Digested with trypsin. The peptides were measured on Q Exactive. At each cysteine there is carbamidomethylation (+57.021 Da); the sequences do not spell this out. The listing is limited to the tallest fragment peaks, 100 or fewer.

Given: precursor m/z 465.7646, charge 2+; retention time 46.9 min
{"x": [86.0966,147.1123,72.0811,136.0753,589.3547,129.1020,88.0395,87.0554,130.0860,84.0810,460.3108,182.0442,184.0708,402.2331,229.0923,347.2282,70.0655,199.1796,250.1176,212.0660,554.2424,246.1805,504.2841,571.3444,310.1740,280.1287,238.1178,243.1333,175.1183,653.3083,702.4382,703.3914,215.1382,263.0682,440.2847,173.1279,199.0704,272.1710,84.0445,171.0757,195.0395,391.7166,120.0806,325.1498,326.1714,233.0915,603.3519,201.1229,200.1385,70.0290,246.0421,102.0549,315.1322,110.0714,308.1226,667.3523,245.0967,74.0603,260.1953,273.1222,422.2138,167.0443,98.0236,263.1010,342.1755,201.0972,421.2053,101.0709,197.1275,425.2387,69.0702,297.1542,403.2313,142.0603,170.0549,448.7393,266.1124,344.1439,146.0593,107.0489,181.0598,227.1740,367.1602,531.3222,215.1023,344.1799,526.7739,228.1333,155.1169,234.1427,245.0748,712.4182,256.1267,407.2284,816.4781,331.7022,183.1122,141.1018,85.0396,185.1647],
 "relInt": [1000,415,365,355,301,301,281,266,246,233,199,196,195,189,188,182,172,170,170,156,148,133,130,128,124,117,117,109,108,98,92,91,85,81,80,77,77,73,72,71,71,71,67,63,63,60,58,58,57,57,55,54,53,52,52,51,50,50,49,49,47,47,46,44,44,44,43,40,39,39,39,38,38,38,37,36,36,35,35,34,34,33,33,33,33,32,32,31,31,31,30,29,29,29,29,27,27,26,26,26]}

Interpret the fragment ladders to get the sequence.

Precursor m/z 465.7646 at 2+ works out to 929.515 Da neutral mass.

y series read C-terminus first; origin at water plus a proton (19.018):
y1 147.1123: +128.0945 = K
y2 246.1805: +99.0682 = V
y3 347.2282: +101.0477 = T
y4 460.3108: +113.0826 = L/I
y5 589.3547: +129.0439 = E
y6 702.4382: +113.0835 = L/I
y7 816.4781: +114.0399 = N
Interval from the last y ion to the full peptide (MH+): 114.04 = N

Reading from the N-terminal end, the b series starts at a proton (1.007):
b2 229.0923: +228.0850 = a gap (could be M + P, or N + N, in either order)
b3 342.1755: +113.0832 = L/I

NNIEITVK, calculated mass 929.518 Da, is the peptide that was matched. The ladders do not distinguish L from I.

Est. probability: 99%
Annotated peaks: y1 +K at 147.1123; y2 +V at 246.1805; y3 +T at 347.2282; y4 +I at 460.3108; y5 +E at 589.3547; y6 +I at 702.4382; y7 +N at 816.4781; b2 +NN at 229.0923; b3 +I at 342.1755; y1-18 at 129.1020; y1-17 at 130.0860; y5-18 at 571.3444; b2-17 at 212.0660; b3-17 at 325.1498; a1 at 87.0554; a2 at 201.0972; int EIT-18 at 326.1714; int EIT at 344.1799; immonium V at 72.0811; immonium T at 74.0603; immonium E-18 at 84.0445; immonium K-17 at 84.0810; immonium L/I at 86.0966; immonium E at 102.0549